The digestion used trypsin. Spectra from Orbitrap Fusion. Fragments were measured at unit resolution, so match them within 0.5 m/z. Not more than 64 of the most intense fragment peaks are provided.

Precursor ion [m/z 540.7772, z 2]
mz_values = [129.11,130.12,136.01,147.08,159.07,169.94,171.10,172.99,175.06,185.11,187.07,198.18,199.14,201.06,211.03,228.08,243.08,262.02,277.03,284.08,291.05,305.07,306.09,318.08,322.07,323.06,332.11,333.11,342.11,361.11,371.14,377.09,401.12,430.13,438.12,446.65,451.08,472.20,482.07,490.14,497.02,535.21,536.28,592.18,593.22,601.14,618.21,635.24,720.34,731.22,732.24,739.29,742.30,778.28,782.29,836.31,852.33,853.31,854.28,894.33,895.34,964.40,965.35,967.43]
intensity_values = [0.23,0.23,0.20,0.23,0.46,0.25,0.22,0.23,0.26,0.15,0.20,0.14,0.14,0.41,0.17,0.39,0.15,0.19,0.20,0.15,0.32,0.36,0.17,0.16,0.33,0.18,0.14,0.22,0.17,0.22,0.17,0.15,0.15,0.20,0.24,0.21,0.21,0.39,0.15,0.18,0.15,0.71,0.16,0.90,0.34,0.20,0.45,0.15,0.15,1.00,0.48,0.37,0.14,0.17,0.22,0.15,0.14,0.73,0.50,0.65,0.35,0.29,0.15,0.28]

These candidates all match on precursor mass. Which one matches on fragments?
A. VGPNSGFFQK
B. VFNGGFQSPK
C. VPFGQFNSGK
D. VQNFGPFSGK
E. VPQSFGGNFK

Choice D (VQNFGPFSGK). A count of matched b and y ions gives 1 for A, 4 for B, 4 for C, 9 for D and 2 for E.

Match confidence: secure
What each peak is: 592.18 y6, 853.31 y8, 535.21 y5, 854.28 y8 iso1, 472.20 b4-NH3, 228.08 b2, 739.29 y7, 593.22 y6 iso1, 291.05 y3, 964.40 y9-NH3, 438.12 y4, 147.08 y1, 211.03 b2-NH3, 342.11 b3, 536.28 y5 iso1, 965.35 y9-NH3 iso1, 836.31 y8-NH3